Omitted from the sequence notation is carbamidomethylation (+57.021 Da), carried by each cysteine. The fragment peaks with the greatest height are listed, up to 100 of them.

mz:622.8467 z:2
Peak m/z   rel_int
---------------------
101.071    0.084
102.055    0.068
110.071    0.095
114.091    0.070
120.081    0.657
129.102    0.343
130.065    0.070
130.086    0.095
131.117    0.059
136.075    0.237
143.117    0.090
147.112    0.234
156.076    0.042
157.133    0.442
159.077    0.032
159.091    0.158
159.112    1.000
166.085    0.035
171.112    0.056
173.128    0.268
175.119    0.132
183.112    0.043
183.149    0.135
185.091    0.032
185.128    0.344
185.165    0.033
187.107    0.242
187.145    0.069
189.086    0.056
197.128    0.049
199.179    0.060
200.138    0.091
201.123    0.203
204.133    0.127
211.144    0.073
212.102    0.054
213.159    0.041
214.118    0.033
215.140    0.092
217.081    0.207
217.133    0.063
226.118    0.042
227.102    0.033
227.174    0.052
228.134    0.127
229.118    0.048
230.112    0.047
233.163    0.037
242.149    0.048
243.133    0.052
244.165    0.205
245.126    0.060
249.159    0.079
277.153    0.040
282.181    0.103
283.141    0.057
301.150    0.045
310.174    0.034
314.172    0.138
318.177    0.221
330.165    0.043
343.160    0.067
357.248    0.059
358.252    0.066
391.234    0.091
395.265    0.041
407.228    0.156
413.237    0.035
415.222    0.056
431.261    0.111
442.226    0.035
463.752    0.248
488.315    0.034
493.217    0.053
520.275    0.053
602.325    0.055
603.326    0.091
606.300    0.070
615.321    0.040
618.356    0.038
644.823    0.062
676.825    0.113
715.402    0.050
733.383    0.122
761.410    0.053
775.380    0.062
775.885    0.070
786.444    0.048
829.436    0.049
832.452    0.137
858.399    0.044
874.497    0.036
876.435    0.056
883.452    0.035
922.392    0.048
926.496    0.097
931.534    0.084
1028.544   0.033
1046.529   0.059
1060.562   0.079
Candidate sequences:
1. ALEVVDQVFPK | 99%
Mass error: -1.9 ppm | Explained intensity: 31%
Interpreted peaks: y1 (147.112) | y2 (244.165) | y3 (391.234) | y5 (618.356) | y6 (733.383) | y7 (832.452) | y8 (931.534) | y9 (1060.562) | b2 (185.128) | b3 (314.172) | b4 (413.237) | y1-H2O (129.102) | y1-NH3 (130.086) | a2 (157.133) | internal-VDQ (343.160) | internal-VVDQ (442.226) | imm(Q) (101.071) | imm(E) (102.055) | imm(F) (120.081)

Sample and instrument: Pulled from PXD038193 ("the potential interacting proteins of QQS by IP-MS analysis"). Species sampled: Arabidopsis thaliana. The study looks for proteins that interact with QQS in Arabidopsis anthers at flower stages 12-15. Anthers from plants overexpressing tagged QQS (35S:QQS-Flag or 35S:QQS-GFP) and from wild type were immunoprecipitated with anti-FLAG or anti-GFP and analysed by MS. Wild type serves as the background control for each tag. Sample conditions: material: anthers; time: flower stage 12-15; genotype: QQS overexpression (35S:QQS-Flag); extract: anti-FLAG immunoprecipitation. Enzymatic digestion was performed using trypsin. Acquisition: HCD on LTQ.